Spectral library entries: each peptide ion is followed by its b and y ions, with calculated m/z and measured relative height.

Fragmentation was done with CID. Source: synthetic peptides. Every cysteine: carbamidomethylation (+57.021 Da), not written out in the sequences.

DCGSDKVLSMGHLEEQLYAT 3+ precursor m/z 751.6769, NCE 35
276.065; 11 [b(2)]
332.124; 15 [b(6)++]
333.086; 9 [b(3)]
354.166; 18 [y(3)]
420.118; 7 [b(4)]
438.200; 4 [b(8)++]
467.250; 5 [y(4)]
535.145; 25 [b(5)]
547.236; 5 [b(10)++]
552.272; 6 [y(9)++]
575.747; 22 [b(11)++]
580.783; 14 [y(10)++]
595.309; 13 [y(5)]
644.276; 65 [b(12)++]
646.303; 22 [y(11)++]
663.240; 26 [b(6)]
700.818; 143 [b(13)++]
724.351; 55 [y(6)]
746.361; 2 [y(13)++]
762.309; 21 [b(7)]
765.340; 40 [b(14)++]
829.861; 70 [b(15)++]
853.394; 4 [y(7)]
875.393; 43 [b(8)]
893.890; 272 [b(16)++]
917.456; 5 [y(16)++]
950.432; 944 [b(17)++]
960.972; 16 [y(17)++]
962.425; 20 [b(9)]
966.478; 12 [y(8)]
989.483; 9 [y(18)++]
1031.964; 1000 [b(18)++]
1067.483; 80 [b(19)++]
1069.498; 7 [y(19)++]
1093.465; 8 [b(10)]
1103.537; 2 [y(9)]
1150.487; 9 [b(11)]
1160.558; 1 [y(10)]
1287.546; 3 [b(12)]
1291.599; 1 [y(11)]
1400.630; 1 [b(13)]
1529.672; 3 [b(14)]

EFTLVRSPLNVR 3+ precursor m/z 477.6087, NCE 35
175.119; 12 [y(1)]
194.619; 2 [y(3)++]
251.161; 2 [y(4)++]
274.187; 11 [y(2)]
277.118; 23 [b(2)]
299.687; 74 [y(5)++]
343.203; 25 [y(6)++]
373.713; 9 [b(6)++]
378.166; 6 [b(3)]
388.230; 55 [y(3)]
417.229; 6 [b(7)++]
421.254; 1000 [y(7)++]
465.756; 781 [b(8)++]
470.788; 536 [y(8)++]
491.250; 6 [b(4)]
501.314; 27 [y(4)]
522.298; 2 [b(9)++]
527.330; 145 [y(9)++]
577.854; 153 [y(10)++]
579.319; 21 [b(10)++]
590.318; 8 [b(5)]
598.367; 98 [y(5)]
651.388; 4 [y(11)++]
685.399; 31 [y(6)]
746.420; 3 [b(6)]
833.452; 1 [b(7)]
841.500; 7 [y(7)]

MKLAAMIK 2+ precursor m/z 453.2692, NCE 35
147.113; 19 [y(1)]
222.636; 1 [b(4)++]
258.154; 1 [b(5)++]
260.143; 176 [b(2)]
260.197; 176 [y(2)]
267.159; 1 [y(5)++]
323.674; 2 [b(6)++]
373.227; 92 [b(3)]
380.216; 2 [b(7)++]
387.749; 147 [y(7)++]
391.237; 21 [y(3)]
444.264; 81 [b(4)]
462.274; 44 [y(4)]
515.301; 17 [b(5)]
533.312; 248 [y(5)]
646.341; 1000 [b(6)]
646.396; 1000 [y(6)]
759.426; 67 [b(7)]
774.491; 112 [y(7)]

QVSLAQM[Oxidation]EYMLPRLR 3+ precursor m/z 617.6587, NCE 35
175.119; 20 [y(1)]
228.134; 25 [b(2)]
271.182; 28 [y(4)++]
288.203; 31 [y(2)]
315.166; 16 [b(3)]
327.724; 68 [y(5)++]
393.244; 99 [y(6)++]
428.250; 17 [b(4)]
444.304; 17 [y(3)]
474.776; 137 [y(7)++]
499.287; 35 [b(5)]
539.297; 73 [y(8)++]
541.357; 35 [y(4)]
612.815; 4 [y(9)++]
627.346; 18 [b(6)]
654.441; 30 [y(5)]
676.844; 548 [y(10)++]
712.363; 830 [y(11)++]
768.905; 144 [y(12)++]
774.381; 94 [b(7)]
782.387; 29 [b(13)++]
785.481; 20 [y(6)]
812.421; 1000 [y(13)++]
838.929; 76 [b(14)++]
861.955; 45 [y(14)++]
903.424; 15 [b(8)]
948.545; 17 [y(7)]
1066.487; 4 [b(9)]
1077.587; 4 [y(8)]
1197.528; 1 [b(10)]
1310.612; 1 [b(11)]
1407.665; 1 [b(12)]

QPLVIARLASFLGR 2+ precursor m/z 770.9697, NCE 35
226.119; 13 [b(2)]
232.140; 83 [y(2)]
339.203; 161 [b(3)]
345.224; 153 [y(3)]
382.227; 55 [y(7)++]
438.271; 115 [b(4)]
446.292; 97 [b(8)++]
460.277; 101 [y(8)++]
492.293; 305 [y(4)]
495.796; 141 [y(9)++]
525.327; 171 [b(10)++]
551.355; 47 [b(5)]
552.338; 137 [y(10)++]
579.325; 594 [y(5)]
601.872; 335 [y(11)++]
622.392; 140 [b(6)]
650.362; 907 [y(6)]
655.403; 197 [b(12)++]
658.414; 777 [y(12)++]
683.914; 609 [b(13)++]
706.940; 987 [y(13)++]
778.493; 100 [b(7)]
891.577; 411 [b(8)]
919.547; 233 [y(8)]
962.615; 226 [b(9)]
990.584; 164 [y(9)]
1049.647; 219 [b(10)]
1103.668; 194 [y(10)]
1196.715; 564 [b(11)]
1202.737; 154 [y(11)]
1309.799; 157 [b(12)]
1315.821; 62 [y(12)]
1366.821; 1000 [b(13)]
1412.874; 381 [y(13)]

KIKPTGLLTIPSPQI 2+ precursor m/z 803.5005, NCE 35
242.186; 19 [b(2)]
260.160; 6 [y(2)]
357.213; 374 [y(3)]
370.281; 29 [b(3)]
426.289; 7 [b(8)++]
444.245; 31 [y(4)]
467.334; 4 [b(4)]
533.355; 2 [b(10)++]
541.298; 468 [y(5)]
568.382; 8 [b(5)]
581.882; 3 [b(11)++]
625.398; 15 [b(12)++]
625.403; 15 [b(6)]
654.382; 94 [y(6)]
673.924; 15 [b(13)++]
682.911; 19 [y(13)++]
737.953; 311 [b(14)++]
738.487; 311 [b(7)]
739.453; 58 [y(14)++]
755.430; 20 [y(7)]
851.571; 89 [b(8)]
868.514; 59 [y(8)]
952.619; 94 [b(9)]
981.598; 5 [y(9)]
1038.619; 12 [y(10)]
1065.703; 1000 [b(10)]
1139.667; 4 [y(11)]
1162.756; 27 [b(11)]
1236.720; 90 [y(12)]
1249.788; 167 [b(12)]
1346.841; 5 [b(13)]
1364.815; 18 [y(13)]
1474.899; 1 [b(14)]
1477.899; 4 [y(14)]

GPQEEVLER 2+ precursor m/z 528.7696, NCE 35
155.081; 40 [b(2)]
175.119; 115 [y(1)]
283.140; 115 [b(3)]
304.162; 430 [y(2)]
387.703; 1 [y(6)++]
412.183; 258 [b(4)]
417.246; 685 [y(3)]
451.733; 203 [y(7)++]
500.259; 186 [y(8)++]
516.314; 534 [y(4)]
541.225; 110 [b(5)]
640.294; 243 [b(6)]
645.357; 654 [y(5)]
753.378; 269 [b(7)]
774.399; 1000 [y(6)]
882.420; 177 [b(8)]
902.458; 322 [y(7)]
999.511; 1 [y(8)]

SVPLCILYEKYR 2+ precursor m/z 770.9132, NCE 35
284.160; 2 [b(3)]
338.182; 12 [y(2)]
397.245; 2 [b(4)]
436.237; 1 [y(6)++]
466.277; 18 [y(3)]
557.275; 2 [b(5)]
572.795; 26 [y(8)++]
595.320; 18 [y(4)]
629.337; 5 [y(9)++]
670.359; 6 [b(6)]
677.863; 1000 [y(10)++]
727.397; 8 [y(11)++]
758.383; 37 [y(5)]
783.443; 1 [b(7)]
871.467; 39 [y(6)]
946.507; 1 [b(8)]
984.551; 21 [y(7)]
1075.549; 1 [b(9)]
1144.582; 26 [y(8)]
1203.644; 3 [b(10)]
1257.666; 6 [y(9)]
1354.719; 34 [y(10)]
1366.708; 5 [b(11)]

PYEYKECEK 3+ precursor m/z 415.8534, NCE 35
147.113; 80 [y(1)]
218.597; 8 [y(3)++]
261.123; 184 [b(2)]
276.155; 17 [y(2)]
283.118; 15 [y(4)++]
341.166; 36 [b(5)++]
347.165; 42 [y(5)++]
390.166; 342 [b(3)]
405.687; 122 [b(6)++]
428.697; 470 [y(6)++]
436.186; 90 [y(3)]
493.218; 261 [y(7)++]
550.224; 219 [b(8)++]
553.229; 110 [b(4)]
565.229; 243 [y(4)]
574.750; 1000 [y(8)++]
681.324; 20 [b(5)]
693.324; 31 [y(5)]
810.367; 6 [b(6)]
856.387; 59 [y(6)]
970.398; 6 [b(7)]
985.430; 5 [y(7)]

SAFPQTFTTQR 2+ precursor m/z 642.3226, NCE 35
303.178; 8 [y(2)]
306.145; 49 [b(3)]
377.198; 1 [y(6)++]
403.198; 6 [b(4)]
404.225; 23 [y(3)]
441.227; 4 [y(7)++]
489.754; 1000 [y(8)++]
505.273; 61 [y(4)]
531.256; 13 [b(5)]
563.288; 469 [y(9)++]
598.807; 6 [y(10)++]
632.304; 38 [b(6)]
652.341; 41 [y(5)]
753.389; 59 [y(6)]
779.372; 32 [b(7)]
880.420; 14 [b(8)]
881.448; 21 [y(7)]
978.500; 326 [y(8)]
981.468; 8 [b(9)]
1109.526; 12 [b(10)]
1125.569; 11 [y(9)]
1196.606; 1 [y(10)]

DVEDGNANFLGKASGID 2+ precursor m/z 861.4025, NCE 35
247.129; 15 [y(2)]
304.150; 30 [y(3)]
344.145; 25 [b(3)]
391.182; 75 [y(4)]
454.248; 7 [y(9)++]
459.172; 34 [b(4)]
462.219; 70 [y(5)]
516.194; 13 [b(5)]
546.788; 1 [y(11)++]
590.314; 104 [y(6)]
603.809; 6 [y(12)++]
630.237; 52 [b(6)]
632.320; 15 [y(13)++]
647.336; 486 [y(7)]
666.315; 23 [b(13)++]
689.833; 23 [y(14)++]
701.274; 110 [b(7)]
709.831; 82 [b(14)++]
738.342; 259 [b(15)++]
754.355; 199 [y(15)++]
760.420; 253 [y(8)]
794.884; 1000 [b(16)++]
803.889; 29 [y(16)++]
815.317; 64 [b(8)]
907.488; 161 [y(9)]
962.385; 110 [b(9)]
1021.531; 164 [y(10)]
1075.469; 222 [b(10)]
1092.568; 85 [y(11)]
1132.491; 48 [b(11)]
1206.611; 37 [y(12)]
1260.585; 135 [b(12)]
1263.633; 97 [y(13)]
1331.623; 234 [b(13)]
1378.660; 56 [y(14)]
1418.655; 260 [b(14)]
1475.676; 100 [b(15)]
1507.702; 14 [y(15)]

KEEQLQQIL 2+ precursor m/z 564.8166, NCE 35
245.186; 92 [y(2)]
258.127; 8 [b(4)++]
258.145; 8 [b(2)]
314.669; 1 [b(5)++]
373.245; 105 [y(3)]
378.698; 22 [b(6)++]
387.187; 55 [b(3)]
442.727; 201 [b(7)++]
499.269; 1000 [b(8)++]
501.303; 116 [y(4)]
515.246; 75 [b(4)]
614.387; 44 [y(5)]
628.330; 208 [b(5)]
742.446; 26 [y(6)]
756.389; 268 [b(6)]
871.488; 17 [y(7)]
884.447; 313 [b(7)]
997.531; 79 [b(8)]
1000.531; 1 [y(8)]

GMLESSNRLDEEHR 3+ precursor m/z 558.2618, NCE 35
175.119; 6 [y(1)]
189.069; 55 [b(2)]
221.114; 1 [y(3)++]
285.635; 9 [y(4)++]
302.153; 47 [b(3)]
312.178; 26 [y(2)]
343.149; 6 [y(5)++]
399.691; 2 [y(6)++]
431.196; 33 [b(4)]
438.206; 20 [b(8)++]
441.220; 13 [y(3)]
477.741; 18 [y(7)++]
494.748; 14 [b(9)++]
518.228; 15 [b(5)]
534.763; 37 [y(8)++]
552.261; 27 [b(10)++]
570.263; 36 [y(4)]
578.279; 131 [y(9)++]
605.260; 7 [b(6)]
616.782; 4 [b(11)++]
621.795; 641 [y(10)++]
681.304; 6 [b(12)++]
685.290; 46 [y(5)]
686.316; 908 [y(11)++]
719.303; 1 [b(7)]
742.858; 1000 [y(12)++]
749.833; 16 [b(13)++]
798.374; 14 [y(6)]
808.378; 3 [y(13)++]
875.404; 5 [b(8)]
954.475; 1 [y(7)]
988.488; 4 [b(9)]
1103.515; 6 [b(10)]
1155.550; 1 [y(9)]
1232.558; 1 [b(11)]
1361.600; 2 [b(12)]

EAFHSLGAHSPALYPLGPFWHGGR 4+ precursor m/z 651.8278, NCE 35
201.087; 89 [b(2)]
213.614; 29 [y(4)++]
232.140; 27 [y(2)]
243.111; 86 [b(4)++]
286.145; 70 [y(7)+++]
289.162; 121 [y(3)]
305.152; 15 [y(8)+++]
317.487; 23 [b(9)+++]
343.169; 45 [b(6)++]
346.498; 83 [b(10)+++]
348.155; 93 [b(3)]
375.198; 162 [y(10)+++]
378.849; 45 [b(11)+++]
380.188; 113 [y(6)++]
402.528; 56 [b(12)+++]
407.198; 66 [b(8)++]
426.221; 314 [y(4)]
428.714; 521 [y(7)++]
440.223; 122 [b(13)+++]
457.225; 764 [y(8)++]
467.247; 314 [y(12)+++]
475.728; 257 [b(9)++]
485.214; 154 [b(4)]
494.577; 134 [b(14)+++]
513.767; 88 [y(9)++]
519.244; 1000 [b(10)++]
523.277; 516 [y(14)+++]
526.928; 205 [b(15)+++]
562.293; 896 [y(10)++]
564.623; 177 [b(16)+++]
567.770; 310 [b(11)++]
583.630; 114 [b(17)+++]
597.974; 377 [y(16)+++]
603.289; 153 [b(12)++]
612.300; 529 [y(5)]
621.653; 342 [y(17)+++]
640.660; 915 [y(18)+++]
659.831; 164 [b(13)++]
665.004; 96 [b(19)+++]
678.355; 99 [y(19)+++]
685.330; 100 [b(6)]
700.367; 154 [y(12)++]
707.366; 326 [y(20)+++]
727.030; 126 [b(20)+++]
735.886; 111 [y(13)++]
741.362; 621 [b(14)++]
742.352; 298 [b(7)]
759.369; 144 [y(6)]
772.716; 102 [b(21)+++]
789.889; 197 [b(15)++]
791.724; 95 [b(22)+++]
810.731; 70 [b(23)+++]
813.389; 216 [b(8)]
825.754; 145 [y(23)+++]
827.928; 257 [y(15)++]
846.431; 399 [b(16)++]
856.421; 557 [y(7)]
874.941; 413 [b(17)++]
896.458; 236 [y(16)++]
913.443; 260 [y(8)]
931.976; 76 [y(17)++]
950.448; 81 [b(9)]
960.487; 35 [y(18)++]
997.002; 144 [b(19)++]
1017.029; 46 [y(19)++]
1026.527; 200 [y(9)]
1037.480; 87 [b(10)]
1060.545; 132 [y(20)++]
1090.042; 31 [b(20)++]
1123.580; 160 [y(10)]
1134.533; 55 [b(11)]
1158.571; 31 [b(21)++]
1187.082; 15 [b(22)++]
1202.609; 17 [y(22)++]
1205.570; 34 [b(12)]
1286.643; 27 [y(11)]
1481.717; 40 [b(14)]